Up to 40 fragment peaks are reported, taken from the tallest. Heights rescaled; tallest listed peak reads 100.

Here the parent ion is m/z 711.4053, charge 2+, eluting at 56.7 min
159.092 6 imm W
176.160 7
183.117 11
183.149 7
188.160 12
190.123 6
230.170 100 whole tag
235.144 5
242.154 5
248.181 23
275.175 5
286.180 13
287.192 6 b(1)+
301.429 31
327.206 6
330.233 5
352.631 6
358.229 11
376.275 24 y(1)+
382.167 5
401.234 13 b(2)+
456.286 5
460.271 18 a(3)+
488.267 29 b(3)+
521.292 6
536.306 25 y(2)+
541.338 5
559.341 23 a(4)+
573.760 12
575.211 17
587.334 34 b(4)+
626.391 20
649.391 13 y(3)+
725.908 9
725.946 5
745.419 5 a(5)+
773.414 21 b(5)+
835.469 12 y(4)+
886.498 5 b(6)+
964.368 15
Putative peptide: (tmt)-GNSVWLC(cam)K(tmt)
Confidence: confident, 99%
Share of listed intensity explained: 57% | Residues whose order the peaks leave open: none

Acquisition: Derived from Mus musculus. Sample details: run type: fraction series; material: hippocampus; time: 12 months of age; extract: RIPA-insoluble fraction (8 M urea, 2% SDS); tmt mix: wild type and N40K transgenic; fraction: 25. Proteins were proteolysed with trypsin. Instrument used: Q Exactive HF. Fragmentation used: HCD.